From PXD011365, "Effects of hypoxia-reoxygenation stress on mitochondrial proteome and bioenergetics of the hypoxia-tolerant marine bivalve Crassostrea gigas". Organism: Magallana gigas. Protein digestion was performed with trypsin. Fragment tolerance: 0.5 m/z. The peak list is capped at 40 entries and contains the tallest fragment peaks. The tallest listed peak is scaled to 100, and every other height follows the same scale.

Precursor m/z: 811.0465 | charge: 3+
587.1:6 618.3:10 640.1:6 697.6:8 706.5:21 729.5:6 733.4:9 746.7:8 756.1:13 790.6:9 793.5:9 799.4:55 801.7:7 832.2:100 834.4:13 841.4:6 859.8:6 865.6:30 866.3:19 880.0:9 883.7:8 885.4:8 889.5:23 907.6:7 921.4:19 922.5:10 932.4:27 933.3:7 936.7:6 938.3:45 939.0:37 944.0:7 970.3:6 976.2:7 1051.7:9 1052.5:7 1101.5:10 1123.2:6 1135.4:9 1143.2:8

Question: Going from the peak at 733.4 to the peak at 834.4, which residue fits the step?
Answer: Observed 101.0, residue mass 101.0, matched to threonine (T).

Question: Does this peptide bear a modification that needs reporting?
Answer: Modifications to report: none.

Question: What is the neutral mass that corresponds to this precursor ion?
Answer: It is 2430.118 Da, since (m/z − 1.00728) × 3 gives that value.

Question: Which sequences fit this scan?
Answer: ESISQEMQHILDVSTDPWGMK (99%)

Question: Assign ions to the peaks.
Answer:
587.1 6 ?
618.3 10 y5
640.1 6 ?
697.6 8 b12-H2O²⁺
706.5 21 b12²⁺
729.5 6 ?
733.4 9 y6
746.7 8 ?
756.1 13 b13²⁺
790.6 9 b14-H2O²⁺
793.5 9 ?
799.4 55 b14²⁺
801.7 7 ?
832.2 100 ?
834.4 13 y7
841.4 6 ?
859.8 6 ?
865.6 30 ?
866.3 19 ?
880.0 9 ?
883.7 8 ?
885.4 8 ?
889.5 23 ?
907.6 7 b16²⁺
921.4 19 y8
922.5 10 y8 iso1
932.4 27 ?
933.3 7 ?
936.7 6 ?
938.3 45 ?
939.0 37 ?
944.0 7 y16²⁺
970.3 6 ?
976.2 7 ?
1051.7 9 y18²⁺
1052.5 7 ?
1101.5 10 ?
1123.2 6 ?
1135.4 9 y10
1143.2 8 ?

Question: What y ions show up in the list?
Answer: y5, y6, y7, y8, y10, y16 and y18.

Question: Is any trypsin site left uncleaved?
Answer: None were missed.